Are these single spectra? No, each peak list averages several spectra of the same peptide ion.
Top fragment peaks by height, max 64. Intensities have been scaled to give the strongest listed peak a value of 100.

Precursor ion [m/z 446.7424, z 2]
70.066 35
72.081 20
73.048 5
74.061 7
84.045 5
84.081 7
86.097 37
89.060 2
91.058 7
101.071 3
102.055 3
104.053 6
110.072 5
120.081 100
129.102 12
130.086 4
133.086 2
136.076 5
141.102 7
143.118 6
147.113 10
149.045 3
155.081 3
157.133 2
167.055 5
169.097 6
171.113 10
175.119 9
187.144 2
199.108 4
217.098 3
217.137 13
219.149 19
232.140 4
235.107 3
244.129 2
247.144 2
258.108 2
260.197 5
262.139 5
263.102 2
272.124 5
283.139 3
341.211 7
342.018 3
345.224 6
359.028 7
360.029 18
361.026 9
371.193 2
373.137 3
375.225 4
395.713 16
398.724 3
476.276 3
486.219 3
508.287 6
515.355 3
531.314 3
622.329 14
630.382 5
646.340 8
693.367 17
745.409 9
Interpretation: FN(deam)N(deam)AAIIK (99%)
Elemental formula: C41H65N9O13
Protein match: Protease 7 (ompT, P09169)
Location: 66-73
Species: Escherichia coli
Order not fixed by the main ion series: A4-I6
Assignments:
| m/z | ion |
|---|---|
| 147.113 | y1 |
| 260.197 | y2 |
| 515.355 | y5 |
| 630.382 | y6 |
| 745.409 | y7 |
| 263.102 | b2 |
| 129.102 | y1-H2O |
| 130.086 | y1-NH3 |
| 235.107 | a2 |
| 258.108 | int N(deam)AA |
| 371.193 | int N(deam)AAI |
| 373.137 | int N(deam)N(deam)AA |
| 84.081 | K-NH3 immonium |
| 86.097 | L/I immonium |
| 120.081 | F immonium |

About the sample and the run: The sample was prepared from Escherichia coli. Fragmentation technique: HCD.